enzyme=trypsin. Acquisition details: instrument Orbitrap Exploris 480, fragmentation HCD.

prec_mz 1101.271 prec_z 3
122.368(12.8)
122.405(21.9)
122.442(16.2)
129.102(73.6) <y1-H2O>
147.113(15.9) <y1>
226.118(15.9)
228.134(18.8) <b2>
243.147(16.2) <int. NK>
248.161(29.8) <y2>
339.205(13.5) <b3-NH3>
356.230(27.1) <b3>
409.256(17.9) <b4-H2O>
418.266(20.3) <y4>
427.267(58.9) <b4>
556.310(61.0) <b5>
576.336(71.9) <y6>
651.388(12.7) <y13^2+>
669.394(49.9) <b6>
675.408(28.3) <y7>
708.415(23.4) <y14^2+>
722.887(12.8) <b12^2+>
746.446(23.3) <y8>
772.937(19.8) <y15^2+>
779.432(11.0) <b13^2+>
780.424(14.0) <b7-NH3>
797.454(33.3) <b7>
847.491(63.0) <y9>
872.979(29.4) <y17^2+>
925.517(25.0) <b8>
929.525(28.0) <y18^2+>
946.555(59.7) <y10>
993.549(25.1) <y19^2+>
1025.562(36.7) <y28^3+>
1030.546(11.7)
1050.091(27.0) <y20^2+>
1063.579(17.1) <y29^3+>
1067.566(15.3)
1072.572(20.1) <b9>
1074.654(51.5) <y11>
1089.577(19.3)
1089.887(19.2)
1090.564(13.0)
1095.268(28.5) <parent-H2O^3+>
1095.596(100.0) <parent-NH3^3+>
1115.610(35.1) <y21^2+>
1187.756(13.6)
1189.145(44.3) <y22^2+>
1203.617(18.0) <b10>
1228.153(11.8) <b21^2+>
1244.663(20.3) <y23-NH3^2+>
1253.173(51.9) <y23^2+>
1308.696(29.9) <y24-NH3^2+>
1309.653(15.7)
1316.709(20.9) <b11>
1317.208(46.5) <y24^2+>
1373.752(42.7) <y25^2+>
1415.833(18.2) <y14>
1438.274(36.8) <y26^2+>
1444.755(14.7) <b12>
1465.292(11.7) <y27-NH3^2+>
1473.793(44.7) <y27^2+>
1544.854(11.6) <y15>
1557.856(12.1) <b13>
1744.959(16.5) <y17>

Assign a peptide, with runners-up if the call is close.
LNKAELQQFMLQIAEENNLKVTAVGTGLTK
Confidence: 0.99